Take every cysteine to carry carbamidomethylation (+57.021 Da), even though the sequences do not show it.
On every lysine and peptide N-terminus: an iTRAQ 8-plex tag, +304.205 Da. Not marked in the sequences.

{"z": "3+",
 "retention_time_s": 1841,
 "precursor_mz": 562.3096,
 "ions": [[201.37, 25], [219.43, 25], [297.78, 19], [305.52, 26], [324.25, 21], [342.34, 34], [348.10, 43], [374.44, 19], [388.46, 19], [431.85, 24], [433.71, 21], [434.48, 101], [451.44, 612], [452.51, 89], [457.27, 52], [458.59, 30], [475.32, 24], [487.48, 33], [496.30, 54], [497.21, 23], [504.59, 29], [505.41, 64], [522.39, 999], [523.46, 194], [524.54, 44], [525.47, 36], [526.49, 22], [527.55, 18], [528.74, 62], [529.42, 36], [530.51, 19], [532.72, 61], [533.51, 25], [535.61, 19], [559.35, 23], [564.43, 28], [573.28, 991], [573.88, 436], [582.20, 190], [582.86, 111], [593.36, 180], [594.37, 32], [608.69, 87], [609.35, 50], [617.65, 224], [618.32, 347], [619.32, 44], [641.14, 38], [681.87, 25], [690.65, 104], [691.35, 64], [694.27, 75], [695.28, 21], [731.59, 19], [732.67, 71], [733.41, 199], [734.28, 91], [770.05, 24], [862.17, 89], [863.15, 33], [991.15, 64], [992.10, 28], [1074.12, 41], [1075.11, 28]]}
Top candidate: EALDEETAAK
Confidence: very high, 99%
Calculated mass: 1683.9141 Da | Precursor mass error: -4.2 ppm | Bond coverage: 7 of 9 | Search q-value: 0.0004 | Observed mass: 1683.907 Da | Order not shown by the fragments: E1-L3
Annotated peaks: y2 522.39, b8-18(2+) 573.28, y1 451.44, b3 618.32, b9(2+) or y9-18(2+) 617.65, b4 733.41, y2 M+1 523.46, b8(2+) or y8-18(2+) 582.20, y3 593.36, b1 or y1-17 434.48, b4 M+1 734.28, y1 M+1 452.51, b9-18(2+) 608.69, b6(2+) 496.30, b3 M+1 619.32, y3 M+1 594.37, b5(2+) 431.85

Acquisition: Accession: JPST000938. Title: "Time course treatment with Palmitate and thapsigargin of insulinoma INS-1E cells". Sample origin: Rattus rattus. The digest was prepared with trypsin. Spectra were recorded on LTQ Orbitrap Velos using CID fragmentation. Low-resolution MS/MS; allow 0.5 m/z on fragment masses.